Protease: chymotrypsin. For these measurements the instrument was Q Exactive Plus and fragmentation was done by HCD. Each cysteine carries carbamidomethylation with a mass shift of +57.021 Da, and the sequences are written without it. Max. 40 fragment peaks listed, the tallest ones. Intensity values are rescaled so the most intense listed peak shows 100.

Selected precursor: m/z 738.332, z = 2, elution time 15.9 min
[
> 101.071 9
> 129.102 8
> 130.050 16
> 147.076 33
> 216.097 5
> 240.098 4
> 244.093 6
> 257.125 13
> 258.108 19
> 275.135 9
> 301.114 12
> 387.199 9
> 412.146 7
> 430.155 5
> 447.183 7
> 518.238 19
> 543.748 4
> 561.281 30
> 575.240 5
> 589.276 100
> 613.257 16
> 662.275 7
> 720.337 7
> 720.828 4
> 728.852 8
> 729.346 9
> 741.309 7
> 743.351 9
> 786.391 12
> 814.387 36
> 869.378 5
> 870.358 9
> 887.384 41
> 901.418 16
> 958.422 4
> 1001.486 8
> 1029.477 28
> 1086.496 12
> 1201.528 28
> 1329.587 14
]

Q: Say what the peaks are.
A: 147.076 y1 +Q, 275.135 y2 +Q, 447.183 y4 +GD, 575.240 y5 +Q, 662.275 y6 +S, 887.384 y9 +PGA, 958.422 y10 +A, 387.199 b3 +RTE, 518.238 b4 +M, 589.276 b5 +A, 743.351 b7 +PG, 814.387 b8 +A, 901.418 b9 +S, 1029.477 b10 +Q, 1086.496 b11 +G, 543.748 b11++, 1201.528 b12 +D, 1329.587 b13 +Q, 130.050 y1-NH3, 257.125 y2-H2O, 258.108 y2-NH3, 430.155 y4-NH3, 869.378 y9-H2O, 870.358 y9-NH3, 561.281 a5, 786.391 a8, 1001.486 a10, 216.097 int. SQ, 244.093 int. DQ, 301.114 int. QGD, 101.071 immonium Q

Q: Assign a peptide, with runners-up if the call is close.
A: RTEMAPGASQGDQQ - 99%

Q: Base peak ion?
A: At m/z 589.276 the ion is b5, which denotes the first 5 residues (RTEMA), charge 1+.

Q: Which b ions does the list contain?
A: b3, b4, b5, b7, b8, b9, b10, b11, b12 and b13.

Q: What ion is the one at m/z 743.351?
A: The peak at m/z 743.351 is assigned to b7, which represents the first 7 residues (RTEMAPG), charge 1+.